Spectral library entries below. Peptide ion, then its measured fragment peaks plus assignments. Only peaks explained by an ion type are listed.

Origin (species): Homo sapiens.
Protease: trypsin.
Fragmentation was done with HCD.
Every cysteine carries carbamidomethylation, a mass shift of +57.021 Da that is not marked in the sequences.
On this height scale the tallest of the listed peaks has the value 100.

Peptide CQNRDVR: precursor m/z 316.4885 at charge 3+
- 112.087 | 8 "R-NH3 immonium";
- 133.043 | 21 "a1";
- 158.093 | 11 "y1-NH3";
- 175.119 | 36 "y1";
- 257.161 | 4 "y2-NH3";
- 272.136 | 3 "internal RD";
- 273.162 | 6 "y4^2";
- 274.188 | 100 "y2";
- 310.484 | 7 "precursor-H2O^3";
- 321.670 | 4 "y5-NH3^2";
- 330.184 | 21 "y5^2";
- 385.208 | 4 "y6-H2O^2";
- 385.699 | 36 "y6-NH3^2";
- 386.176 | 12 "internal NRD";
- 389.214 | 6 "y3";
- 394.212 | 15 "y6^2";
- 514.237 | 20 "internal QNRD";
- 657.241 | 4 "b5-NH3"
Estimated probability: 99%

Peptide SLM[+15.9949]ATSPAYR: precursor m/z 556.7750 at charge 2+
- 86.097 | 23 "L/I immonium";
- 136.076 | 14 "Y immonium";
- 158.092 | 3 "y1-NH3";
- 173.129 | 100 "a2";
- 175.119 | 23 "y1";
- 191.085 | 21 "internal M[+15.9949]A-CO";
- 201.124 | 26 "b2";
- 219.080 | 37 "internal M[+15.9949]A";
- 284.161 | 4 "b3-CH4SO";
- 338.673 | 3 "y6-H2O^2";
- 348.157 | 13 "b3";
- 409.217 | 2 "y3";
- 447.710 | 7 "y8-H2O^2";
- 506.273 | 35 "y4";
- 524.772 | 10 "precursor-CH4SO^2";
- 525.271 | 10 "precursor-CH4SO^2 M+1";
- 593.307 | 27 "y5";
- 676.339 | 8 "y6-H2O";
- 694.352 | 32 "y6";
- 765.389 | 30 "y7";
- 775.366 | 4 "b8";
- 848.429 | 3 "y8-CH4SO";
- 912.428 | 6 "y8"
Estimated probability: 99%

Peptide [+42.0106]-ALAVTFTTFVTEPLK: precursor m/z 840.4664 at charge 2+
- 129.102 | 4 "y1-H2O";
- 147.113 | 5 "y1";
- 227.139 | 61 "b2";
- 298.176 | 100 "b3";
- 357.248 | 26 "y3";
- 397.244 | 23 "b4";
- 468.279 | 8 "y4-H2O";
- 480.283 | 26 "b5-H2O";
- 498.291 | 10 "b5";
- 587.337 | 8 "y5";
- 627.349 | 11 "b6-H2O";
- 686.411 | 8 "y6";
- 833.475 | 31 "y7";
- 934.517 | 8 "y8";
- 1035.574 | 25 "y9";
- 1182.637 | 12 "y10";
- 1283.682 | 46 "y11"
Estimated probability: 99%